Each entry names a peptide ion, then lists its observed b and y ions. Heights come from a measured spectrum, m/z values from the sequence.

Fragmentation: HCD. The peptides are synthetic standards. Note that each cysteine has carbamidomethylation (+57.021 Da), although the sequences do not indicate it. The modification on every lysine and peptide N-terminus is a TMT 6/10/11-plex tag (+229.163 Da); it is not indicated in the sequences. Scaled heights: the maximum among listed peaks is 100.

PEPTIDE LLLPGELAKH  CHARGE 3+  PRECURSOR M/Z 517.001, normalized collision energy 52
343.254;100 b1+
456.338;89 b2+
156.077;44 y1+
569.422;36 b3+
513.335;9 y2+
584.372;6 y3+
723.497;5 b5+
257.171;2 y2++
292.690;2 y3++
852.539;2 b6+
697.456;1 y4+

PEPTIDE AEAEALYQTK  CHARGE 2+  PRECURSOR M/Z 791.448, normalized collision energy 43
701.367;100 b5+
630.330;99 b4+
430.250;81 b2+
814.451;54 b6+
301.207;50 b1+
376.276;47 y1+
477.323;45 y2+
501.287;40 b3+
605.382;27 y3+
768.445;25 y4+
977.514;16 b7+
881.529;10 y5+
952.567;9 y6+
1105.573;6 b8+
1152.646;4 y8+
1081.609;3 y7+
1281.689;2 y9+
1206.620;1 b9+

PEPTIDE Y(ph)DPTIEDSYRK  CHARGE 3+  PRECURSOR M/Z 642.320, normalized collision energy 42
588.227;100 b2+
391.740;78 y4++
669.367;73 y9++
376.276;51 y1+
449.253;21 y5++
786.327;21 b4+
473.200;16 b1+
570.317;8 y7++
1143.481;7 b7+
782.472;6 y4+
513.775;5 y6++
620.840;5 y8++
726.880;5 y10++
899.411;5 b5+
348.224;4 y3++
897.499;4 y5+
1026.542;4 y6+
266.692;3 y2++
532.377;3 y2+
685.280;3 b3+
775.342;3 b10++
1240.673;3 y8+
1337.726;3 y9+
1028.454;2 b6+

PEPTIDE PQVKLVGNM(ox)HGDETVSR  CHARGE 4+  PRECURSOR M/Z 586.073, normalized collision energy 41
175.119;100 y1+
456.308;81 b4++
763.358;63 y7+
455.282;53 b2+
647.916;45 b8++
512.850;42 b5++
591.310;40 y5+
590.895;29 b7++
462.267;26 y4+
554.350;26 b3+
562.384;24 b6++
262.151;20 y2+
706.337;12 y6+
900.417;9 y8+
361.219;7 y3+
450.712;6 y8++

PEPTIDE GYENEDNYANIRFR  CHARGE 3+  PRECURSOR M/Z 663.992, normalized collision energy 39
175.119;100 y1+
527.283;83 y8++
450.255;51 b2+
579.298;46 b3+
937.410;46 b6+
693.341;44 b4+
322.187;25 y2+
1051.453;23 b7+
287.192;18 b1+
822.383;18 b5+
470.262;11 y7++
584.797;10 y9++
706.339;10 y11++
296.190;9 y4++
705.415;9 y5+
776.453;9 y6+
388.730;6 y6++
591.373;6 y4+
834.894;6 b12++
1053.559;5 y8+
353.211;4 y5++
770.861;4 y12++

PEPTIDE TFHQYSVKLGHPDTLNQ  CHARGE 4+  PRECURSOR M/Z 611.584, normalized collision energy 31
147.076;100 y1+
586.335;79 b11+++
766.420;67 b16+++
372.206;61 b4++
878.999;55 b11++
615.345;54 b3+
657.028;51 b13+++
725.416;40 b8++
690.711;34 b14+++
728.405;34 b15+++
478.286;32 b2+
261.119;28 y2+
810.469;24 b10++
540.648;19 b10+++
676.380;18 y10++
725.914;18 y11++
453.737;15 b5++
308.176;13 b3++
781.958;12 b9++
483.947;11 b8+++
497.253;11 b6++
687.331;11 y6+
484.279;9 y11+++

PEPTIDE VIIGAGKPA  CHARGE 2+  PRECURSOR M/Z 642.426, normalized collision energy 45
329.239;100 b1+
442.323;59 b2+
555.407;18 b3+
612.428;18 b4+
729.446;11 y6+
187.108;10 y2+
601.387;10 y4+
683.465;10 b5+
740.487;8 b6+
544.366;7 y3+
842.530;7 y7+
672.424;5 y5+
549.376;4 b7++
955.614;4 y8+